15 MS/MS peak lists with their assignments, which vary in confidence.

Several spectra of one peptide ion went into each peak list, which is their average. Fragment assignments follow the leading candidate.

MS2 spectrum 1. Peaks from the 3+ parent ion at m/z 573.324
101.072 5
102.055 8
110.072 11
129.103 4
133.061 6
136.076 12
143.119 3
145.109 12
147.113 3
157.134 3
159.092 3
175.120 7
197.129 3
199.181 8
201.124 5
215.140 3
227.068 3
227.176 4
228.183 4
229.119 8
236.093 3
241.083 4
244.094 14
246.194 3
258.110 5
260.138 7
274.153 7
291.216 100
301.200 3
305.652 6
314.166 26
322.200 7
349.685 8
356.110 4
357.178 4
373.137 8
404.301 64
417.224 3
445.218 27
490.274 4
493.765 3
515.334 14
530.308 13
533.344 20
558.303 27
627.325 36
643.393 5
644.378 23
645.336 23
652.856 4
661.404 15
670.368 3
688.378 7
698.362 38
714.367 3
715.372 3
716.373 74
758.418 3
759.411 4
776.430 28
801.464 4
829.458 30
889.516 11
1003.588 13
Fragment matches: 291.216 [y1], 404.301 [y2], 533.344 [y3], 661.404 [y4], 776.430 [y5], 889.516 [y6], 274.153 [b1], 445.218 [b3], 558.303 [b4], 645.336 [b5], 716.373 [b6], 829.458 [b7], 515.334 [y3-H2O], 643.393 [y4-H2O], 644.378 [y4-NH3], 322.200 [y4-H2O(2+)], 758.418 [y5-H2O], 759.411 [y5-NH3], 627.325 [b5-H2O], 698.362 [b6-H2O], 417.224 [a3], 530.308 [a4], 688.378 [a6], 801.464 [a7], 199.181 [II-CO internal], 201.124 [LS internal], 227.176 [II internal], 229.119 [ID internal], 244.094 [DQ internal], 258.110 [QE internal], 357.178 [IDQ internal], 373.137 [DQE internal], 101.072 [Q immonium], 102.055 [E immonium], 145.109 [intact tag]
Plausible peptides:
#1 (itraq4)-EGNLSAIIDQEIK(itraq4) - 0.99
Bonds covered: 11 of 12

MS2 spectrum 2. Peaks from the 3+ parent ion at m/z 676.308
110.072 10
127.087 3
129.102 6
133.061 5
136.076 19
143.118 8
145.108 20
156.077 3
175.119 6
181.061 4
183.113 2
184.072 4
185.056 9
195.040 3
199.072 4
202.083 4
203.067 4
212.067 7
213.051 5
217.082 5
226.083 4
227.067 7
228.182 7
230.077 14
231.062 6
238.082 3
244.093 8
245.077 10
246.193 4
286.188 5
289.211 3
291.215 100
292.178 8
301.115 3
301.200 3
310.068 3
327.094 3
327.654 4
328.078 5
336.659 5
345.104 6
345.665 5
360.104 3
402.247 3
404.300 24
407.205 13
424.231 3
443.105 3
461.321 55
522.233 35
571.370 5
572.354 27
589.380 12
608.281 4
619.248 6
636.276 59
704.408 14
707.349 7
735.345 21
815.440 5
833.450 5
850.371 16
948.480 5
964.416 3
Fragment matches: 291.215 [y1], 404.300 [y2], 461.321 [y3], 589.380 [y4], 704.408 [y5], 833.450 [y6], 948.480 [y7], 292.178 [b1], 407.205 [b2], 522.233 [b3], 636.276 [b4], 735.345 [b5], 850.371 [b6], 964.416 [b7], 571.370 [y4-H2O], 572.354 [y4-NH3], 815.440 [y6-H2O], 619.248 [b4-NH3], 608.281 [a4], 707.349 [a5], 202.083 [DN-CO internal], 203.067 [DD-CO internal], 217.082 [DE-CO internal], 227.067 [DE-H2O internal], 230.077 [DN internal], 231.062 [DD internal], 244.093 [DQ internal], 245.077 [DE internal], 301.115 [DQG internal], 345.104 [DDN internal], 360.104 [DDE internal], 145.108 [intact tag]
Plausible peptides:
#1 (itraq4)-FDDNVDNDDEDQGLK(itraq4) - 0.99
Bonds covered: 14 of 14

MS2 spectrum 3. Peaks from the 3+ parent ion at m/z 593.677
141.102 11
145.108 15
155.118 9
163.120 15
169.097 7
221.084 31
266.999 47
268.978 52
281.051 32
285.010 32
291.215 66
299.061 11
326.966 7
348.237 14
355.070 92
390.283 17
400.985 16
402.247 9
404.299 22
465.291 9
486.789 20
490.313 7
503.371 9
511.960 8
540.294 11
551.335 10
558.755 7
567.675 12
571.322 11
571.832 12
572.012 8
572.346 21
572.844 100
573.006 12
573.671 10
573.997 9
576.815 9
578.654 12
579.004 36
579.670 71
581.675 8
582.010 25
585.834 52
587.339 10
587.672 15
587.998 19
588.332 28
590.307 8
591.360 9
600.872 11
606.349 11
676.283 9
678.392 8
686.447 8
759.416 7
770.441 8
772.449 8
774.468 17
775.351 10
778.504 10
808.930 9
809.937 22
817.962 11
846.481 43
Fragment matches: 291.215 [y1], 778.504 [y4], 676.283 [b5], 775.351 [b6], 587.672 [p-H2O(3+)], 587.998 [p-NH3(3+)], 145.108 [intact tag], 588.332 [p-NH3(3+) 13C]
Plausible peptides:
#1 (itraq4)-GENC(cam)AVIISQK(itraq4)K(itraq4) - 0.90
Bonds covered: 4 of 11

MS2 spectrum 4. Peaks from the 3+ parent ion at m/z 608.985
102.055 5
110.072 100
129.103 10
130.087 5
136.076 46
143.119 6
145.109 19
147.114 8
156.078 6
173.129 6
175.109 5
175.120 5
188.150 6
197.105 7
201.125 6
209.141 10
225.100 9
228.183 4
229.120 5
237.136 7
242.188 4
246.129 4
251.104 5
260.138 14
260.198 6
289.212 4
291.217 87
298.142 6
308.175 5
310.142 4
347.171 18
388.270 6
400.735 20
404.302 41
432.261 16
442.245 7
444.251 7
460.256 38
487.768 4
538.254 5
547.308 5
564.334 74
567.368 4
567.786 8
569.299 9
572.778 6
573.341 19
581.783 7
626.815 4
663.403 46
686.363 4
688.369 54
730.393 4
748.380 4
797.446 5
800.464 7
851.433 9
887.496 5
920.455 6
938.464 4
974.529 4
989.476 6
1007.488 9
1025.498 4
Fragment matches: 291.217 [y1], 404.302 [y2], 564.334 [y3], 663.403 [y4], 800.464 [y5], 400.735 [y5(2+)], 887.496 [y6], 444.251 [y6(2+)], 974.529 [y7], 487.768 [y7(2+)], 569.299 [y8(2+)], 626.815 [y9(2+)], 260.138 [b1], 347.171 [b2], 460.256 [b3], 573.341 [b4], 688.369 [b5], 851.433 [b6], 938.464 [b7], 1025.498 [b8], 581.783 [b9(2+)], 547.308 [y3-NH3], 442.245 [b3-H2O], 920.455 [b7-H2O], 1007.488 [b8-H2O], 572.778 [b9-H2O(2+)], 432.261 [a3], 173.129 [SI-CO internal], 197.105 [SH-CO internal], 201.125 [SI internal], 209.141 [HV-CO internal], 225.100 [SH internal], 229.120 [ID internal], 237.136 [HV internal], 251.104 [YS internal], 110.072 [H immonium], 136.076 [Y immonium], 145.109 [intact tag]
Plausible peptides:
#1 (itraq4)-DSIIDYSSHVC(cam)LK(itraq4) - 0.99
Bonds covered: 12 of 12

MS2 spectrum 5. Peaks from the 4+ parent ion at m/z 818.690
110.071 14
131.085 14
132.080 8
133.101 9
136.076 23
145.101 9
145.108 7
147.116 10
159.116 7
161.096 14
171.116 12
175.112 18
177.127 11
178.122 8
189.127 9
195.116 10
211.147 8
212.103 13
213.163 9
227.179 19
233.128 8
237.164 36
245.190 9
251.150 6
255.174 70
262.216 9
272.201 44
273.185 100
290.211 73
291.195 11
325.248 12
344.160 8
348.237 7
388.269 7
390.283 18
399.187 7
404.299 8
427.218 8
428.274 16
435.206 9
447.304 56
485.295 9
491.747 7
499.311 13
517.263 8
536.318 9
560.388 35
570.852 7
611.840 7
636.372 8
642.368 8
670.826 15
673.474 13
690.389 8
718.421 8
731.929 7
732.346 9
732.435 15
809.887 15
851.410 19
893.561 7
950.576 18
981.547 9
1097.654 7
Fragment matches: 390.283 [y2], 447.304 [y3], 560.388 [y4], 673.474 [y5], 893.561 [y7], 950.576 [y8], 1097.654 [y9], 732.346 [b5], 435.206 [b6(2+)], 491.747 [b7(2+)], 809.887 [b12(2+)], 670.826 [b10-H2O(2+)], 110.071 [H immonium], 136.076 [Y immonium], 145.108 [intact tag]
Plausible peptides:
#1 (itraq4)-DFTSHHIFQTPYTITQLFGGYLLGVK(itraq4) - 0.90
Bonds covered: 11 of 25

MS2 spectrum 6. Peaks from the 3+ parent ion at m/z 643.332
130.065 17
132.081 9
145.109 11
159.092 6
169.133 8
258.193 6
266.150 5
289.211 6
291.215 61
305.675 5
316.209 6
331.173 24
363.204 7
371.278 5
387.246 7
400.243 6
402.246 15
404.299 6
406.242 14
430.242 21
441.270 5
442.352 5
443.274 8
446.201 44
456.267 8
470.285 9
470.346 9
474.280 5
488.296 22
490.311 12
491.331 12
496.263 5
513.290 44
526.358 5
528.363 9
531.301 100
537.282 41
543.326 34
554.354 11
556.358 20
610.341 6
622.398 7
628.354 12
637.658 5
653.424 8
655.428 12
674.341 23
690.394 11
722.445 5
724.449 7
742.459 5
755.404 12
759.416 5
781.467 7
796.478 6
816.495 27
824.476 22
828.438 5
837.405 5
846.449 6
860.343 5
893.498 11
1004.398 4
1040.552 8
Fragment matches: 291.215 [y1], 406.242 [y2], 537.282 [y3], 674.341 [y4], 837.405 [y5], 331.173 [b2], 430.242 [b3], 543.326 [b4], 690.394 [b5], 759.416 [b6-H2O], 846.449 [b7-H2O], 402.246 [a3], 637.658 [p-NH3(3+)], 145.109 [intact tag]
Plausible peptides:
#1 (itraq4)-ADVLFSSLNYHMDK(itraq4) - 0.99
Bonds covered: 9 of 13

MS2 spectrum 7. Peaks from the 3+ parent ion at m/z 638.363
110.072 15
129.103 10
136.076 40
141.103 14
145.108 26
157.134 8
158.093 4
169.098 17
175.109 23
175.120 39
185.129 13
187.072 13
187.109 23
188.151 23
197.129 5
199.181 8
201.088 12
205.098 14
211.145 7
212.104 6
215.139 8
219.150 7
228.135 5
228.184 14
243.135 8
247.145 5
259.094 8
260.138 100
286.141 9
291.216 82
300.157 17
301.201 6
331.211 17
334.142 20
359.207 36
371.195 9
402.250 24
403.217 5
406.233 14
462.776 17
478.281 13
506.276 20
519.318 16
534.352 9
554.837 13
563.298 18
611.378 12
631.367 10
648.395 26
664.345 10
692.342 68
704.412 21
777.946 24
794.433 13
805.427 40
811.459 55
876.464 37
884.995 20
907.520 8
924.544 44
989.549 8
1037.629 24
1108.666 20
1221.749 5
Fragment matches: 175.120 [y1], 534.352 [y3], 648.395 [y4], 811.459 [y5], 406.233 [y5(2+)], 924.544 [y6], 462.776 [y6(2+)], 1037.629 [y7], 519.318 [y7(2+)], 1108.666 [y8], 554.837 [y8(2+)], 1221.749 [y9], 611.378 [y9(2+)], 704.412 [y11(2+)], 777.946 [y12(2+)], 260.138 [b1], 359.207 [b2], 506.276 [b3], 563.298 [b4], 692.342 [b5], 805.427 [b6], 876.464 [b7], 989.549 [b8], 158.093 [y1-NH3], 631.367 [y4-NH3], 794.433 [y5-NH3], 907.520 [y6-NH3], 331.211 [a2], 478.281 [a3], 664.345 [a5], 157.134 [LA-CO internal], 185.129 [LA internal], 187.072 [GE internal], 205.098 [FG internal], 215.139 [EL-CO internal], 219.150 [VF-CO internal], 243.135 [EL internal], 247.145 [VF internal], 300.157 [GEL internal], 334.142 [FGE internal], 371.195 [GELA internal], 136.076 [Y immonium], 145.108 [intact tag]
Plausible peptides:
#1 (itraq4)-DVFGELALLYNSK(itraq4)R - 0.99
Bonds covered: 12 of 13

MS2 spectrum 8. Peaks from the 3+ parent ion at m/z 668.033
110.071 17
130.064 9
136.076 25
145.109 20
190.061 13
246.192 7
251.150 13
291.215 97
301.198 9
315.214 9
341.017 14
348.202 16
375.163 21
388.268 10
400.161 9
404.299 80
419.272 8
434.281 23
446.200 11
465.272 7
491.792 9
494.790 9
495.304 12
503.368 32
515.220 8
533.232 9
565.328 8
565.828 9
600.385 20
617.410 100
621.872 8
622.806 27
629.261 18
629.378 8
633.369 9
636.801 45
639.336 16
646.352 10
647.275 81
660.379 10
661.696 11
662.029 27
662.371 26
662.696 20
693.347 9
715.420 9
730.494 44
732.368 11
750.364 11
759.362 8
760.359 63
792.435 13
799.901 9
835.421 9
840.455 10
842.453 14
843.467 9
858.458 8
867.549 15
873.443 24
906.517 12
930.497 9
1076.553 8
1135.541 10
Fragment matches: 291.215 [y1], 404.299 [y2], 503.368 [y3], 617.410 [y4], 730.494 [y5], 867.549 [y6], 434.281 [y6(2+)], 491.792 [y7(2+)], 565.328 [y8(2+)], 621.872 [y9(2+)], 375.163 [b2], 446.200 [b3], 533.232 [b4], 647.275 [b5], 760.359 [b6], 873.443 [b7], 1135.541 [b9], 636.801 [b10(2+)], 693.347 [b11(2+)], 750.364 [b12(2+)], 799.901 [b13(2+)], 600.385 [y4-NH3], 515.220 [b4-H2O], 629.261 [b5-H2O], 732.368 [a6], 662.029 [p-H2O(3+)], 251.150 [HL internal], 400.161 [FDH internal], 110.071 [H immonium], 145.109 [intact tag], 565.828 [y8(2+) 13C], 662.371 [p-H2O(3+) 13C], 662.696 [p-H2O(3+) 13C2]
Plausible peptides:
#1 (itraq4)-DDASNLIFDHLNVLK(itraq4) - 0.99
Bonds covered: 13 of 14

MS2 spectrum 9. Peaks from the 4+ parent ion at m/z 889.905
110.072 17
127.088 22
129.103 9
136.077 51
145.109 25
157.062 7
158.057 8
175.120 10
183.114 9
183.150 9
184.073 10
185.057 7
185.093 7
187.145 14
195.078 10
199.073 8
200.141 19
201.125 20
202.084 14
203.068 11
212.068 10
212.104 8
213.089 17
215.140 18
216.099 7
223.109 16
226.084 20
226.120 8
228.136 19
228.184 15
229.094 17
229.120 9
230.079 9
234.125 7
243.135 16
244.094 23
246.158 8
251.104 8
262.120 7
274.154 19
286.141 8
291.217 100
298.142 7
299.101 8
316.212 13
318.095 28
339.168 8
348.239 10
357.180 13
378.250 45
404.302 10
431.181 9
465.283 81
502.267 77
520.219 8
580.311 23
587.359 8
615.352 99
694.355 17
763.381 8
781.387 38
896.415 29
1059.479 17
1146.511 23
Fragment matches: 291.217 [y1], 378.250 [y2], 465.283 [y3], 580.311 [y4], 694.355 [y5], 781.387 [y6], 896.415 [y7], 1059.479 [y8], 1146.511 [y9], 274.154 [b1], 502.267 [b3], 615.352 [b4], 339.168 [y5-NH3(2+)], 763.381 [y6-H2O], 246.158 [a1], 587.359 [a4], 183.114 [LS-H2O internal], 184.073 [SN-H2O internal], 185.057 [SD-H2O internal], 187.145 [TI-CO internal], 200.141 [NL-CO internal], 201.125 [LS internal], 202.084 [SN internal], 203.068 [SD internal], 215.140 [TI internal], 216.099 [EN-CO internal], 223.109 [SY-CO internal], 226.084 [EN-H2O internal], 228.136 [NL internal], 229.094 [NN internal], 229.120 [VE internal], 230.079 [ND internal], 234.125 [NF-CO internal], 243.135 [EL internal], 244.094 [EN internal], 251.104 [SY internal], 262.120 [NF internal], 286.141 [DIG internal], 318.095 [SDD internal], 357.180 [IEN internal], 431.181 [LSDD internal], 136.077 [Y immonium], 145.109 [intact tag]
Plausible peptides:
#1 (itraq4)-EVELM(ox)ETIENLSDDIGSNNFSYDSNDSSK(itraq4) - 0.90
Bonds covered: 12 of 28

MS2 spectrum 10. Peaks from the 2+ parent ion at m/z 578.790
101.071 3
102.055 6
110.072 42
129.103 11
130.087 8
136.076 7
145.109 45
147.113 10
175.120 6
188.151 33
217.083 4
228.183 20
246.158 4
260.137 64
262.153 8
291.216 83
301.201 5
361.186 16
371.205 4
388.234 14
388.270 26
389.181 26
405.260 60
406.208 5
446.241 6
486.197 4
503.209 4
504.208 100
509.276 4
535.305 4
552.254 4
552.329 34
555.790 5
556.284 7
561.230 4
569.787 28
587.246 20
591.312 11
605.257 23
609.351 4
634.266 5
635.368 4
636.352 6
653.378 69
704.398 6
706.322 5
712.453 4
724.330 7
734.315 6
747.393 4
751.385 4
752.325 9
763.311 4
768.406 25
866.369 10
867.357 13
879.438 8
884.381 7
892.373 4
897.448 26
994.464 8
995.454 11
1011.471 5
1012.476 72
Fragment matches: 291.216 [y1], 405.260 [y2], 552.329 [y3], 653.378 [y4], 768.406 [y5], 897.448 [y6], 260.137 [b1], 389.181 [b2], 504.208 [b3], 605.257 [b4], 752.325 [b5], 866.369 [b6], 388.234 [y2-NH3], 535.305 [y3-NH3], 635.368 [y4-H2O], 636.352 [y4-NH3], 751.385 [y5-NH3], 879.438 [y6-H2O], 486.197 [b3-H2O], 587.246 [b4-H2O], 734.315 [b5-H2O], 361.186 [a2], 724.330 [a5], 569.787 [p-H2O(2+)], 217.083 [DT internal], 102.055 [E immonium], 145.109 [intact tag]
Plausible peptides:
#1 (itraq4)-DEDTFNK(itraq4) - 0.99
Bonds covered: 6 of 6

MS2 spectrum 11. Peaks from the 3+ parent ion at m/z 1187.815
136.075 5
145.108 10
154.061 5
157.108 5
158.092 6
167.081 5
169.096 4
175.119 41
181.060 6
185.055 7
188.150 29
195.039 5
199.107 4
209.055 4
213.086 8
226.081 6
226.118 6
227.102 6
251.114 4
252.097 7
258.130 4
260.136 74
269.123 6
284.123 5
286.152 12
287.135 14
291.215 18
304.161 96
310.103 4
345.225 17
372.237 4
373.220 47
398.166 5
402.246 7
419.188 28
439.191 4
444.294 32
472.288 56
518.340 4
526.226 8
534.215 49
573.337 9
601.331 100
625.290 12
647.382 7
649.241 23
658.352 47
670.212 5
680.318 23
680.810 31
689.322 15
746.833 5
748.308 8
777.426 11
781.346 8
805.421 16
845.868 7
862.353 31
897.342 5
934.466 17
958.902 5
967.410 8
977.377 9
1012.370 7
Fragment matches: 175.119 [y1], 304.161 [y2], 419.188 [y3], 534.215 [y4], 649.241 [y5], 748.308 [y6], 862.353 [y7], 977.377 [y8], 625.290 [y9(2+)], 689.322 [y10(2+)], 746.833 [y11(2+)], 260.136 [b1], 373.220 [b2], 472.288 [b3], 601.331 [b4], 658.352 [b5], 805.421 [b6], 934.466 [b7], 157.108 [y1-H2O], 158.092 [y1-NH3], 286.152 [y2-H2O], 287.135 [y2-NH3], 680.318 [y10-H2O(2+)], 680.810 [y10-NH3(2+)], 781.346 [y12-H3PO4(2+)], 845.868 [y13-H3PO4(2+)], 967.410 [y15-H3PO4(2+)], 345.225 [a2], 444.294 [a3], 573.337 [a4], 777.426 [a6], 145.108 [intact tag]
Plausible peptides:
#1 (itraq4)-DIVEGFET(ph)NVSDNEES(ph)DQK(itraq4)DNVDDDER - 0.65
#2 (itraq4)-DIVEGFETNVS(ph)DNEES(ph)DQK(itraq4)DNVDDDER - 0.30
Positional isomers that this scan does not fully resolve.

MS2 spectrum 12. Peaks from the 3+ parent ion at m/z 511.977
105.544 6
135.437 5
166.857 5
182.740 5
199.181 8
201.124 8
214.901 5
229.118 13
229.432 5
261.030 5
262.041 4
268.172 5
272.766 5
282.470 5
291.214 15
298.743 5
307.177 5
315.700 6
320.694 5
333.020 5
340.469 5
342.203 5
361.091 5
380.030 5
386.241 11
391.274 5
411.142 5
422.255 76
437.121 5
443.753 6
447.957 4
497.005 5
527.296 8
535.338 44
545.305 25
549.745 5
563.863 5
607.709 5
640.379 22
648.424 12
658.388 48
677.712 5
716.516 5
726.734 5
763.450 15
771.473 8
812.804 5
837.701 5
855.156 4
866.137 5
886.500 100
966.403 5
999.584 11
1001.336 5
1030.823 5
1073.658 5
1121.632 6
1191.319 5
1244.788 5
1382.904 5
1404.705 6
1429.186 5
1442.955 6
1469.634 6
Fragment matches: 291.214 [y1], 422.255 [y2], 535.338 [y3], 268.172 [y3(2+)], 648.424 [y4], 763.450 [y5], 545.305 [b4], 658.388 [b5], 771.473 [b6], 886.500 [b7], 999.584 [b8], 527.296 [b4-H2O], 640.379 [b5-H2O], 201.124 [VE-CO internal], 229.118 [VE internal], 342.203 [LLD internal]
Plausible peptides:
#1 (itraq4)-AVETLLDLIMK(itraq4) - 0.99
Bonds covered: 7 of 10

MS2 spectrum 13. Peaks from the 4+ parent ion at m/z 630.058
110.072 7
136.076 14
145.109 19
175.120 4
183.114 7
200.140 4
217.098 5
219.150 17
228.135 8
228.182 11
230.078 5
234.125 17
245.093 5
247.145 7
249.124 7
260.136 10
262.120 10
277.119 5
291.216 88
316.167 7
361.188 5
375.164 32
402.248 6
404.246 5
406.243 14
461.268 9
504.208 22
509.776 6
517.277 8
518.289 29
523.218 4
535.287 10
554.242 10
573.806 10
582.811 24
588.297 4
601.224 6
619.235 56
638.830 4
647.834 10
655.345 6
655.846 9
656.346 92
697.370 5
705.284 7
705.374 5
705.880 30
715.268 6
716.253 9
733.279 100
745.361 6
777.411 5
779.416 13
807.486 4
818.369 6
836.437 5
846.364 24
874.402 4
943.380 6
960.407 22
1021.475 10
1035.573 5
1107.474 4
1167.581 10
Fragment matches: 291.216 [y1], 406.243 [y2], 535.287 [y3], 807.486 [y4], 404.246 [y4(2+)], 461.268 [y5(2+)], 1035.573 [y6], 518.289 [y6(2+)], 582.811 [y7(2+)], 656.346 [y8(2+)], 705.880 [y9(2+)], 779.416 [y10(2+)], 836.437 [y11(2+)], 260.136 [b1], 375.164 [b2], 504.208 [b3], 619.235 [b4], 733.279 [b5], 846.364 [b6], 960.407 [b7], 1107.474 [b8], 517.277 [y3-H2O], 509.776 [y6-NH3(2+)], 573.806 [y7-H2O(2+)], 647.834 [y8-NH3(2+)], 697.370 [y9-NH3(2+)], 601.224 [b4-H2O], 715.268 [b5-H2O], 716.253 [b5-NH3], 943.380 [b7-NH3], 705.284 [a5], 818.369 [a6], 200.140 [NL-CO internal], 219.150 [FV-CO internal], 228.135 [NL internal], 230.078 [DN internal], 234.125 [NF-CO internal], 247.145 [FV internal], 249.124 [FE-CO internal], 262.120 [NF internal], 277.119 [FE internal], 361.188 [NFV internal], 402.248 [K(itraq4)E internal], 145.109 [intact tag]
Plausible peptides:
#1 (itraq4)-DDEDNLNFVFENNK(itraq4)EDK(itraq4) - 0.99
Bonds covered: 16 of 16

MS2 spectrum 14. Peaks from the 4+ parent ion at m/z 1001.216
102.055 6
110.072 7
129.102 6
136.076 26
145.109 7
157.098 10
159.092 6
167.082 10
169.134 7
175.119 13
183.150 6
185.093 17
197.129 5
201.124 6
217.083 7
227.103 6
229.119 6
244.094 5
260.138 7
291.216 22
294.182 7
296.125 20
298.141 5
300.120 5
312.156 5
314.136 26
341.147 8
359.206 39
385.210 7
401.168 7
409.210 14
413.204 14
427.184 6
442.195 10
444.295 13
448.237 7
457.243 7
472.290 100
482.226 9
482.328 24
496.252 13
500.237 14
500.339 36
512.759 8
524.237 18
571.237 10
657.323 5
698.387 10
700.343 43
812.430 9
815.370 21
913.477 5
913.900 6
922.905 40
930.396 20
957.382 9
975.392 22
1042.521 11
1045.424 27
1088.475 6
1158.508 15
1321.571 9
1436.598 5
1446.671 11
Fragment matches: 175.119 [y1], 496.252 [y4], 700.343 [y6], 815.370 [y7], 930.396 [y8], 1045.424 [y9], 1158.508 [y10], 1321.571 [y11], 1436.598 [y12], 922.905 [y16(2+)], 260.138 [b1], 359.206 [b2], 472.290 [b3], 698.387 [b5], 812.430 [b6], 913.477 [b7], 1042.521 [b8], 1446.671 [b12], 913.900 [y16-H2O(2+)], 444.295 [a3], 157.098 [PS-CO internal], 167.082 [PS-H2O internal], 169.134 [VP-CO internal], 185.093 [PS internal], 197.129 [VP internal], 201.124 [DL-CO internal], 217.083 [ES internal], 227.103 [PE internal], 229.119 [DL internal], 244.094 [EN internal], 294.182 [PPV internal], 296.125 [PSE-H2O internal], 312.156 [PVD internal], 314.136 [PSE internal], 341.147 [PEN internal], 409.210 [PPVD internal], 413.204 [VPSE internal], 427.184 [PVDD internal], 442.195 [PENT internal], 500.237 [PSEVS internal], 524.237 [PPVDD internal], 571.237 [PENTE internal], 102.055 [E immonium], 136.076 [Y immonium], 145.109 [intact tag]
Plausible peptides:
#1 (itraq4)-DVIPENTESTTDLVPSEVSPPVDDYLDDDGFSSFR - 0.99
Bonds covered: 18 of 34

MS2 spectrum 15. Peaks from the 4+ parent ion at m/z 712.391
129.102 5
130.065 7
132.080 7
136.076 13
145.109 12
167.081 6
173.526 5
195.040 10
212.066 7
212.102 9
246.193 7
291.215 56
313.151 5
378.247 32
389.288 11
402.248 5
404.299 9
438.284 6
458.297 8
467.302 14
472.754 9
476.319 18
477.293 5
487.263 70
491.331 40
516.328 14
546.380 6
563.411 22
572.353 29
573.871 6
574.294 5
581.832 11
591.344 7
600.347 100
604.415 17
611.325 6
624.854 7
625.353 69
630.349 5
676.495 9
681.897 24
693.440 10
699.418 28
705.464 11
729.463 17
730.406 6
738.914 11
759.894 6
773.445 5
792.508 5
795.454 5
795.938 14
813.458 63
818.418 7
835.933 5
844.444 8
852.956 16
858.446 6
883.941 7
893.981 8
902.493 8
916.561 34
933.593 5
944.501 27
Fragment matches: 291.215 [y1], 563.411 [y2], 676.495 [y3], 933.593 [y5], 467.302 [y5(2+)], 581.832 [y7(2+)], 625.353 [y8(2+)], 681.897 [y9(2+)], 738.914 [y10(2+)], 795.938 [y11(2+)], 852.956 [y12(2+)], 902.493 [y13(2+)], 487.263 [b3], 600.347 [b4], 699.418 [b5], 813.458 [b6], 944.501 [b7], 546.380 [y2-NH3], 458.297 [y5-H2O(2+)], 730.406 [y10-NH3(2+)], 844.444 [y12-NH3(2+)], 893.981 [y13-NH3(2+)], 795.454 [b6-H2O], 572.353 [a4], 145.109 [intact tag]
Plausible peptides:
#1 (itraq4)-DLNIVNMVVNNNISNDEQIK(itraq4)K(itraq4) - 0.99
Bonds covered: 16 of 20

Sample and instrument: Derived from Plasmodium falciparum. For these spectra the fragmentation method was HCD.